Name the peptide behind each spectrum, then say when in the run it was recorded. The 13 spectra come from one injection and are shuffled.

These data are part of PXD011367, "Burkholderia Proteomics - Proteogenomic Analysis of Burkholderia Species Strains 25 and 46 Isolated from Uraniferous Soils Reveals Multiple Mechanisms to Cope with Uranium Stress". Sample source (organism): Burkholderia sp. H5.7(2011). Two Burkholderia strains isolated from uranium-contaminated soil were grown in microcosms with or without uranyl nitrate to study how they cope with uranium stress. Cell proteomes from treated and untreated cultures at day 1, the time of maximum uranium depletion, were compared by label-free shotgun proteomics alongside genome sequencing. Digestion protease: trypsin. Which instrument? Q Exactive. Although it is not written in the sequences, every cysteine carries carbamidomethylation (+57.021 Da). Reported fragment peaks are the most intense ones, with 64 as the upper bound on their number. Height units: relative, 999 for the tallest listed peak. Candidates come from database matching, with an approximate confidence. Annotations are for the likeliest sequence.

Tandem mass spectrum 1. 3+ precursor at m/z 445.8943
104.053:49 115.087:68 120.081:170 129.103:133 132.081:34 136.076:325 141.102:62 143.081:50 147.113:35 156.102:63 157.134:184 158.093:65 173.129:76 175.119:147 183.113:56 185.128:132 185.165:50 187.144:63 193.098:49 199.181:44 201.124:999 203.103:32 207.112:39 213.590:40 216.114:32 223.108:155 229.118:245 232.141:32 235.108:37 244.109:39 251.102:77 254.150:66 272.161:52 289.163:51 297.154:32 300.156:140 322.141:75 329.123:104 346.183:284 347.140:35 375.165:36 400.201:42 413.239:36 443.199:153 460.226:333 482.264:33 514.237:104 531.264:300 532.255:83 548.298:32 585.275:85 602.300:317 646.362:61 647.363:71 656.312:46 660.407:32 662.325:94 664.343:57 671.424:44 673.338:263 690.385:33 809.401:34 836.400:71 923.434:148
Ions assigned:
  175.12 y1 +R
  232.14 y2 +G
  289.16 y3 +G
  346.18 y4 +G
  460.23 y5 +N
  531.26 y6 +A
  602.30 y7 +A
  673.34 y8 +A
  836.40 y9 +Y
  923.43 y10 +S
  229.12 b2 +DI
  300.16 b3 +A
  413.24 b4 +L
  158.09 y1-NH3
  443.20 y5-NH3
  514.24 y6-NH3
  585.28 y7-NH3
  656.31 y8-NH3
  482.26 b5-H2O
  201.12 a2
  272.16 a3
  115.09 internal AA-CO
  143.08 internal AA
  157.13 internal IA-CO
  185.13 internal IA
  207.11 internal YA-CO
  223.11 internal SY-CO
  235.11 internal YA
  251.10 internal SY
  322.14 internal SYA
  136.08 Y immonium
ID: DIALSYAAANGGGR
P(correct): 0.99
Other candidates: none close
Retention time: 34.5 min

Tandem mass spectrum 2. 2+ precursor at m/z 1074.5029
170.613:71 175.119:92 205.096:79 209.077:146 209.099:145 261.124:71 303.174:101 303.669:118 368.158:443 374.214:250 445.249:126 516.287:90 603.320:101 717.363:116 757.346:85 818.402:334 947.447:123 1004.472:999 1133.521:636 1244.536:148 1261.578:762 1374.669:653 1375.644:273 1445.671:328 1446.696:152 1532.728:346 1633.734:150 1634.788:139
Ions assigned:
  175.12 y1 +R
  303.17 y2 +Q
  374.21 y3 +A
  445.25 y4 +A
  516.29 y5 +A
  603.32 y6 +S
  717.36 y7 +N
  818.40 y8 +T
  947.45 y9 +E
  1004.47 y10 +G
  1133.52 y11 +E
  1261.58 y12 +Q
  1374.67 y13 +L
  1445.67 y14 +A
  1532.73 y15 +S
  205.10 b2 +GF
  368.16 b3 +Y
  1244.54 y12-NH3
ID: GFYFTSALQEGETNSAAAQR
P(correct): 0.99
Other candidates: none close
Retention time: 43.8 min

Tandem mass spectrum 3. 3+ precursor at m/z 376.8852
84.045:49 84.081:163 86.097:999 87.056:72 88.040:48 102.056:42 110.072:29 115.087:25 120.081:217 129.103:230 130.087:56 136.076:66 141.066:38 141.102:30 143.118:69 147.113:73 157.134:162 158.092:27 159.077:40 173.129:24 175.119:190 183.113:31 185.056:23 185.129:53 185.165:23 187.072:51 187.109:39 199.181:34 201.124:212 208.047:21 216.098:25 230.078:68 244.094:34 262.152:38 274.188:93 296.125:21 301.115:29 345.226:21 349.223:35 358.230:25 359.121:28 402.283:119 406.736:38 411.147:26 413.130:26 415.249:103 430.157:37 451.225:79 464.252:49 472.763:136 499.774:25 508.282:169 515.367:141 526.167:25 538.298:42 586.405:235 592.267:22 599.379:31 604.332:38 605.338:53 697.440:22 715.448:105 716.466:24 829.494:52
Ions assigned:
  175.12 y1 +R
  274.19 y2 +V
  402.28 y3 +K
  515.37 y4 +L
  586.41 y5 +A
  715.45 y6 +E
  358.23 y6(2+)
  829.49 y7 +N
  415.25 y7(2+)
  472.76 y8(2+) +D
  508.28 y9(2+) +A
  185.13 b2 +LA
  158.09 y1-NH3
  697.44 y6-H2O
  349.22 y6-H2O(2+)
  406.74 y7-NH3(2+)
  464.25 y8-NH3(2+)
  157.13 a2
  159.08 internal AD-CO
  187.07 internal AD
  216.10 internal NE-CO
  230.08 internal DN
  244.09 internal NE
  301.12 internal ADN
  359.12 internal DNE
  430.16 internal ADNE
  84.05 E-H2O immonium
  84.08 K-NH3 immonium
  86.10 L/I immonium
  87.06 N immonium
  88.04 D immonium
  102.06 E immonium
ID: LADNEALKVR
P(correct): 0.99
Other candidates: none close
Retention time: 24.4 min

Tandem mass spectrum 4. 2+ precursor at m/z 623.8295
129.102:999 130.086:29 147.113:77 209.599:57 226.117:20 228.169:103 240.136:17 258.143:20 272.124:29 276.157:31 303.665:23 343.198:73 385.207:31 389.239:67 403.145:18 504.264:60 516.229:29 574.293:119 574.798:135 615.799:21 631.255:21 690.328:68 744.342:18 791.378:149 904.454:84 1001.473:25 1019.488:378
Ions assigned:
  147.11 y1 +K
  276.16 y2 +E
  389.24 y3 +L
  504.26 y4 +D
  690.33 y6 +DA
  791.38 y7 +T
  904.45 y8 +L
  1019.49 y9 +D
  574.29 y10(2+) +K
  228.17 b2 +VK
  343.20 b3 +D
  129.10 y1-H2O
  130.09 y1-NH3
  258.14 y2-H2O
  1001.47 y9-H2O
  403.15 internal TDAD
  574.80 y10(2+) isotope
ID: VKDLTDADLEK
P(correct): 0.99
Other candidates: none close
Retention time: 26.8 min

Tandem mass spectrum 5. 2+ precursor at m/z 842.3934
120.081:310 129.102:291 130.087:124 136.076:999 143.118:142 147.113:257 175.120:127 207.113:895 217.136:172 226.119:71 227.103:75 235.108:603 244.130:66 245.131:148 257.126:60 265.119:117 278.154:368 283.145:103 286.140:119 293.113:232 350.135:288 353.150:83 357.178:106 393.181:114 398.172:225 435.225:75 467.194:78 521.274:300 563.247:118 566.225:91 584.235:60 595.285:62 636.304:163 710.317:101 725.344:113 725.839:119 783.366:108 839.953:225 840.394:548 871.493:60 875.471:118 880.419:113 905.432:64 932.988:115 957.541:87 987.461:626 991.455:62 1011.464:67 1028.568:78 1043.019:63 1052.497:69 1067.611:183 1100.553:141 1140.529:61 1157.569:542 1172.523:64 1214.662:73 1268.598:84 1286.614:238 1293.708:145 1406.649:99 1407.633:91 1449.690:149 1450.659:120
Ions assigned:
  147.11 y1 +K
  278.15 y2 +M
  393.18 y3 +D
  521.27 y4 +K
  636.30 y5 +D
  783.37 y6 +F
  840.39 y7 +G
  987.46 y8 +F
  1100.55 y9 +L
  1157.57 y10 +G
  1286.61 y11 +E
  1449.69 y12 +Y
  725.34 y12(2+)
  235.11 b2 +SF
  398.17 b3 +Y
  584.24 b5 +EG
  129.10 y1-H2O
  130.09 y1-NH3
  1268.60 y11-H2O
  566.23 b5-H2O
  207.11 a2
  244.13 internal DK
  265.12 internal YE-CO
  293.11 internal YE
  350.14 internal YEG
  467.19 internal FGFD
  120.08 F immonium
  136.08 Y immonium
  725.84 y12(2+) isotope
ID: SFYEGLFGFDKDMK
P(correct): 0.99
Other candidates: none close
Retention time: 47.0 min

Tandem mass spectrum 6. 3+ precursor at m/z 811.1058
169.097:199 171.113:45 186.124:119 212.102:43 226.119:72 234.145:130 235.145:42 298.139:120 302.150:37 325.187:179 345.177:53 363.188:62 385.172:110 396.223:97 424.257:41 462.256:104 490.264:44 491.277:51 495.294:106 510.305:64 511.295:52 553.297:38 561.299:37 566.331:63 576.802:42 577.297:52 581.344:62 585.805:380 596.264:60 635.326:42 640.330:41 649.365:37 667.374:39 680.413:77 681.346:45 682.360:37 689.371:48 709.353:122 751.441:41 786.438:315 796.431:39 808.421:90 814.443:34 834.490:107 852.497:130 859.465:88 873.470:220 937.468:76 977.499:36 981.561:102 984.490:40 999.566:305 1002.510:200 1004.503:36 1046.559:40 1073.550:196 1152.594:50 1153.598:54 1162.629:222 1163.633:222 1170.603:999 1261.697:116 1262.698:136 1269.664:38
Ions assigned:
  234.15 y2 +SK
  363.19 y3 +E
  462.26 y4 +V
  786.44 y7 +PNI
  873.47 y8 +S
  1002.51 y9 +E
  1073.55 y10 +A
  1170.60 y11 +P
  585.81 y11(2+)
  1269.66 y12 +V
  186.12 b2 +GK
  510.31 b5 +PQV
  581.34 b6 +A
  680.41 b7 +V
  751.44 b8 +A
  852.50 b9 +T
  999.57 b10 +F
  1162.63 b11 +Y
  1261.70 b12 +V
  345.18 y3-H2O
  1152.59 y11-H2O
  576.80 y11-H2O(2+)
  577.30 y11-NH3(2+)
  169.10 b2-NH3
  834.49 b9-H2O
  981.56 b10-H2O
  491.28 b10-H2O(2+)
  171.11 internal VA
  212.10 internal PN
  226.12 internal PQ
  298.14 internal PAE
  325.19 internal PQV
  385.17 internal PAES
  396.22 internal PQVA
  424.26 internal PNIV
  495.29 internal PQVAV
  553.30 internal PNIVE
  566.33 internal PQVAVA
  640.33 internal PNIVES
  1153.60 y11-H2O isotope
  1163.63 b11 isotope
  1262.70 b12 isotope
ID: GKPQVAVATFYVPAESPNIVESK
P(correct): 0.99
Other candidates: none close
Retention time: 41.5 min

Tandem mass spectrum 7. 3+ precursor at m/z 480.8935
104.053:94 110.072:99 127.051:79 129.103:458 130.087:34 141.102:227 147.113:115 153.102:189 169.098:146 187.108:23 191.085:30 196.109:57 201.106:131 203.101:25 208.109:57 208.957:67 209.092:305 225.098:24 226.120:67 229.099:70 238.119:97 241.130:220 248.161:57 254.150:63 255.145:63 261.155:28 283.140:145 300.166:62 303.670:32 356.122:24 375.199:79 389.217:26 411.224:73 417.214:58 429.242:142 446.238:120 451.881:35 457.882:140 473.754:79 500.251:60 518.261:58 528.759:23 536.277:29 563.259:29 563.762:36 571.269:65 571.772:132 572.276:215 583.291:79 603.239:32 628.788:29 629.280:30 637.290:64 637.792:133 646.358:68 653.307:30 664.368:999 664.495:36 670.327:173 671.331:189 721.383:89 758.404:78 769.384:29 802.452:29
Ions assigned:
  147.11 y1 +K
  261.16 y2 +N
  375.20 y3 +N
  446.24 y4 +A
  583.29 y5 +H
  670.33 y6 +S
  769.38 y7 +V
  571.27 y11(2+)
  169.10 b2 +AP
  129.10 y1-H2O
  130.09 y1-NH3
  653.31 y6-NH3
  141.10 a2
  104.05 M immonium
  110.07 H immonium
ID: APMSGNNVSHANNK
P(correct): 0.99
Other candidates: none close
Retention time: 18.1 min

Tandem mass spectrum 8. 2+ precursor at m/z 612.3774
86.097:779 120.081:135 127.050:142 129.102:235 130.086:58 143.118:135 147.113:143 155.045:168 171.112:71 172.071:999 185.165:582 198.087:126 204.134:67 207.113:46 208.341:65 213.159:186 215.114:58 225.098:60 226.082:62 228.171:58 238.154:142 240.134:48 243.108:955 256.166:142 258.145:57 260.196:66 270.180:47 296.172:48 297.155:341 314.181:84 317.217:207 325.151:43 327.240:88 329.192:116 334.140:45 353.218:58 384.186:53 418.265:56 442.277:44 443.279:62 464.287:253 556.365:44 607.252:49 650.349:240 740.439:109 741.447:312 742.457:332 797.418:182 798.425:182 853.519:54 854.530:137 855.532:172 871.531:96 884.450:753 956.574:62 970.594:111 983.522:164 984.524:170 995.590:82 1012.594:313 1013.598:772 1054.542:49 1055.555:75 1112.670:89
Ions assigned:
  329.19 y3 +GPR
  442.28 y4 +L
  740.44 y7 +GQI
  853.52 y8 +L
  213.16 b2 +IV
  270.18 b3 +G
  353.22 b4-H2O
  185.17 a2
  86.10 L/I immonium
ID: IVGTLGQILGPR
P(correct): 0.99
Other candidates: none close
Likely co-fragmented peptide: GNAVSFGEFGLK [z=2] - y1 147.11, b2 172.07, b3 243.11, y2 260.20, y3 317.22, y4 464.29, y6 650.35, y7 797.42, y8 884.45, y9 983.52
Retention time: 42.8 min

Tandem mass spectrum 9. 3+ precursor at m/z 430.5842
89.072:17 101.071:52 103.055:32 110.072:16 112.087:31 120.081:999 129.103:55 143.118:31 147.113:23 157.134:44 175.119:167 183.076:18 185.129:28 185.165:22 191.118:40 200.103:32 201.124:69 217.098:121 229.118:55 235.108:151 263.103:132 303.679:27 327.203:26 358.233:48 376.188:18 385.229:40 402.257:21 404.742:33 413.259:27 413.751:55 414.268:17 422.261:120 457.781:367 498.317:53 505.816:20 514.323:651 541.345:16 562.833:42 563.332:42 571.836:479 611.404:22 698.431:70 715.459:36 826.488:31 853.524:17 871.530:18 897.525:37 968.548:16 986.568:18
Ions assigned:
  175.12 y1 +R
  402.26 y3 +AR
  715.46 y6 +SLI
  358.23 y6(2+)
  422.26 y7(2+) +Q
  457.78 y8(2+) +A
  514.32 y9(2+) +L
  571.84 y10(2+) +D
  263.10 b2 +FD
  376.19 b3 +L
  385.23 y3-NH3
  498.32 y4-NH3
  611.40 y5-NH3
  698.43 y6-NH3
  826.49 y7-NH3
  413.26 y7-H2O(2+)
  413.75 y7-NH3(2+)
  897.53 y8-NH3
  562.83 y10-H2O(2+)
  235.11 a2
  157.13 internal LA-CO
  185.13 internal LA
  200.10 internal AQ
  201.12 internal SL
  229.12 internal DL
  101.07 Q immonium
  112.09 R-NH3 immonium
  120.08 F immonium
  563.33 y10-H2O(2+) isotope
ID: FDLAQSLIARR
P(correct): 0.99
Other candidates: none close
Retention time: 39.2 min

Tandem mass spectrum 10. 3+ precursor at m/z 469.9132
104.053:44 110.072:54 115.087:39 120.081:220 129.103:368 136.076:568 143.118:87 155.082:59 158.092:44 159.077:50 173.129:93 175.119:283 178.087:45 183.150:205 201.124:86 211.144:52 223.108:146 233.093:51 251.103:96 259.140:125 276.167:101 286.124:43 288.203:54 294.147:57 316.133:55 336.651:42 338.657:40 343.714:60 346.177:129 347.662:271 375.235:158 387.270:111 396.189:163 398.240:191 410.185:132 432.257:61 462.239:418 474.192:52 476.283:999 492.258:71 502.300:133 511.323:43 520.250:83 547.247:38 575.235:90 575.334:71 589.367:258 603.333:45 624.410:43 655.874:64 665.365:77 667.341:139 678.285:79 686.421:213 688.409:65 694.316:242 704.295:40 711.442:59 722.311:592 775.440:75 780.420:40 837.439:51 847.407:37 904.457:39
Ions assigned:
  175.12 y1 +R
  276.17 y2 +T
  375.24 y3 +V
  476.28 y4 +T
  589.37 y5 +I
  686.42 y6 +P
  343.71 y6(2+)
  603.33 y10(2+)
  474.19 b4
  722.31 b6 +TF
  410.19 b7(2+) +P
  158.09 y1-NH3
  259.14 y2-NH3
  704.30 b6-H2O
  694.32 a6
  346.18 internal TFP
  520.25 internal DRTF
  120.08 F immonium
ID: SDDRTFPITVTR
P(correct): 0.99
Other candidates: none close
Retention time: 32.1 min

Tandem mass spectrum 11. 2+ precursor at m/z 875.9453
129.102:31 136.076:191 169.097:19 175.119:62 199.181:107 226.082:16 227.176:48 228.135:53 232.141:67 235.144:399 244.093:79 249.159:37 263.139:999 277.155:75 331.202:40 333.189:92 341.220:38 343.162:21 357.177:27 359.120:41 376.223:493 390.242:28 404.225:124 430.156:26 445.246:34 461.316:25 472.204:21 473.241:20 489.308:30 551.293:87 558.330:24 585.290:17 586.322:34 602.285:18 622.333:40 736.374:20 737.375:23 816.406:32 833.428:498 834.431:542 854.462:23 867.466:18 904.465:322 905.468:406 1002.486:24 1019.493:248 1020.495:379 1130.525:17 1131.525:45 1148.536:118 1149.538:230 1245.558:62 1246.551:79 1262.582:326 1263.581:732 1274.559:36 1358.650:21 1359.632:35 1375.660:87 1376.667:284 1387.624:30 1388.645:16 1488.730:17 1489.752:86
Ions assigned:
  175.12 y1 +R
  232.14 y2 +G
  333.19 y3 +T
  404.23 y4 +A
  551.29 y5 +F
  622.33 y6 +A
  736.37 y7 +N
  833.43 y8 +P
  904.47 y9 +A
  1019.49 y10 +D
  1148.54 y11 +E
  1262.58 y12 +N
  1375.66 y13 +I
  263.14 b2 +VY
  376.22 b3 +L
  489.31 b4 +I
  816.41 y8-NH3
  1130.53 y11-H2O
  1245.56 y12-NH3
  586.32 b5-NH3
  235.14 a2
  461.32 a4
  169.10 internal AP
  199.18 internal LI-CO
  226.08 internal NE-H2O
  227.18 internal LI
  228.14 internal IN
  244.09 internal NE
  249.16 internal YL-CO
  277.16 internal YL
  341.22 internal LIN
  357.18 internal INE
  359.12 internal NED
  390.24 internal YLI
  430.16 internal NEDA
  472.20 internal INED
  136.08 Y immonium
  1246.55 y12-NH3 isotope
ID: VYLINEDAPNAFATGR
P(correct): 0.99
Other candidates: none close
Retention time: 41.9 min

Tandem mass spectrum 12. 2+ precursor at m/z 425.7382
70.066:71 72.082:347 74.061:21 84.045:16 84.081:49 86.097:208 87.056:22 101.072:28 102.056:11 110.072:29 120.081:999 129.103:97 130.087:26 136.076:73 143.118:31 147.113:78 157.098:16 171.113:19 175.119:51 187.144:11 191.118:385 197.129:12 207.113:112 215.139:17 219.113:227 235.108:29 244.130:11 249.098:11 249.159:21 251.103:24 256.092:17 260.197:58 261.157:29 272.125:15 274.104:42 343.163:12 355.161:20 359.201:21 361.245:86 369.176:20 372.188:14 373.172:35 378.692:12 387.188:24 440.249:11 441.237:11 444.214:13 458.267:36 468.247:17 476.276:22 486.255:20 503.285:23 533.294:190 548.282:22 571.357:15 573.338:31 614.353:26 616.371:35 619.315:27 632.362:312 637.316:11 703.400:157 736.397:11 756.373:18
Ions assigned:
  147.11 y1 +K
  260.20 y2 +L
  361.25 y3 +T
  476.28 y4 +D
  533.29 y5 +G
  632.36 y6 +V
  703.40 y7 +A
  219.11 b2 +FA
  129.10 y1-H2O
  130.09 y1-NH3
  614.35 y6-H2O
  191.12 a2
  143.12 internal AV-CO
  157.10 internal VG
  171.11 internal AV
  187.14 internal TL-CO
  197.13 internal TL-H2O
  215.14 internal TL
  256.09 internal GDT-H2O
  272.13 internal VGD
  274.10 internal GDT
  343.16 internal AVGD
  373.17 internal VGDT
  387.19 internal GDTL
  72.08 V immonium
  74.06 T immonium
  84.08 K-NH3 immonium
  86.10 L/I immonium
  120.08 F immonium
ID: FAVGDTLK
P(correct): 0.99
Other candidates: none close
Retention time: 30.8 min

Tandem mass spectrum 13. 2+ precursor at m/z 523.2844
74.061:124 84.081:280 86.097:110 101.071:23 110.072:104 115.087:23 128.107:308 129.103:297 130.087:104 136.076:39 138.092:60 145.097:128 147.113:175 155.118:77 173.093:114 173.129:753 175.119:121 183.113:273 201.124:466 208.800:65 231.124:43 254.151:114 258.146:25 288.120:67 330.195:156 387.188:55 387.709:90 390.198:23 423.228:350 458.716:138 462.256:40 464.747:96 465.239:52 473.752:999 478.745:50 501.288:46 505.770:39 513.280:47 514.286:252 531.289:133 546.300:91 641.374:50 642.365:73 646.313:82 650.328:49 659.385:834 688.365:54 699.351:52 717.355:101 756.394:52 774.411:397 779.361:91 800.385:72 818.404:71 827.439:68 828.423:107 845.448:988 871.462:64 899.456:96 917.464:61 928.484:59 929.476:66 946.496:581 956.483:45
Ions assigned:
  147.11 y1 +K
  390.20 y3 +NE
  546.30 y4 +R
  659.39 y5 +L
  330.20 y5(2+)
  774.41 y6 +D
  387.71 y6(2+)
  845.45 y7 +A
  423.23 y7(2+)
  946.50 y8 +T
  473.75 y8(2+)
  201.12 b2 +VT
  387.19 b4 +AD
  899.46 b8
  129.10 y1-H2O
  130.09 y1-NH3
  258.15 y2-H2O
  641.37 y5-H2O
  756.39 y6-H2O
  827.44 y7-H2O
  828.42 y7-NH3
  928.48 y8-H2O
  929.48 y8-NH3
  464.75 y8-H2O(2+)
  465.24 y8-NH3(2+)
  183.11 b2-H2O
  254.15 b3-H2O
  173.13 a2
  871.46 a8
  514.29 precursor-H2O(2+)
  145.10 internal TA-CO
  173.09 internal TA
  288.12 internal TAD
  513.28 internal LRNE
  74.06 T immonium
  84.08 K-NH3 immonium
  86.10 L/I immonium
ID: VTADLRNEK
P(correct): 0.99
Other candidates: none close
Retention time: 19.1 min